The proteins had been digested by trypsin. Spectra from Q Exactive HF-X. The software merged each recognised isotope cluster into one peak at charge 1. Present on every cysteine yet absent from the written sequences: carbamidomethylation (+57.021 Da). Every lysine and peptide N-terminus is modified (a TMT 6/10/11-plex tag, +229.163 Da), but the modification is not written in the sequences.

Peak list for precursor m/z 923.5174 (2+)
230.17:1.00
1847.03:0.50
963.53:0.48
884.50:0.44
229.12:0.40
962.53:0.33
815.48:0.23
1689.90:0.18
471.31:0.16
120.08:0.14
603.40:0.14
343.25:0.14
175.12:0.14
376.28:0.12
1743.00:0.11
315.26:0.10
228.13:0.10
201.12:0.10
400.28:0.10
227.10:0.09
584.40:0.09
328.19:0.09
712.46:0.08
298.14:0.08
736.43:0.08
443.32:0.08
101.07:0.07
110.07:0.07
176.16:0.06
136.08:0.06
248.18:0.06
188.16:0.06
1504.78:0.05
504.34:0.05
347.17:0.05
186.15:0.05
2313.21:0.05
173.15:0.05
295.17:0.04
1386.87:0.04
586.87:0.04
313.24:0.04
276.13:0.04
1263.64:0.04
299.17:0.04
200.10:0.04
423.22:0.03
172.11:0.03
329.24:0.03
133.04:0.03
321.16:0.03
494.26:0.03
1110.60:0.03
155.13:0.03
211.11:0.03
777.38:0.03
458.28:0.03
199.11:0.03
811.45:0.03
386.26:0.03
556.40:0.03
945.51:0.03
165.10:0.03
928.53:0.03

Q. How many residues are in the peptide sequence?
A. 15 residues in total.

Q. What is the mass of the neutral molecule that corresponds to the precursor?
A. 1845.020 Da [(m/z − 1.00728) × 2].

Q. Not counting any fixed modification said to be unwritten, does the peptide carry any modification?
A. No reportable modification.

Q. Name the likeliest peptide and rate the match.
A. LGALQGDPEALTLYR - 99%

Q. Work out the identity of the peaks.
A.
101.07,imm Q
136.08,imm Y
175.12,y1
230.17,intact tag
298.14,internal PEA
299.17,internal LQG
315.26,a1
321.16,y2-NH3
343.25,b1
400.28,b2
443.32,a3
471.31,b3
556.40,a4
584.40,b4
712.46,b5
736.43,y6
884.50,b7
945.51,y8-NH3
962.53,y8
1110.60,b9

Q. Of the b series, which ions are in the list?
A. b1, b2, b3, b4, b5, b7 and b9.

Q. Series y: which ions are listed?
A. y1, y6 and y8.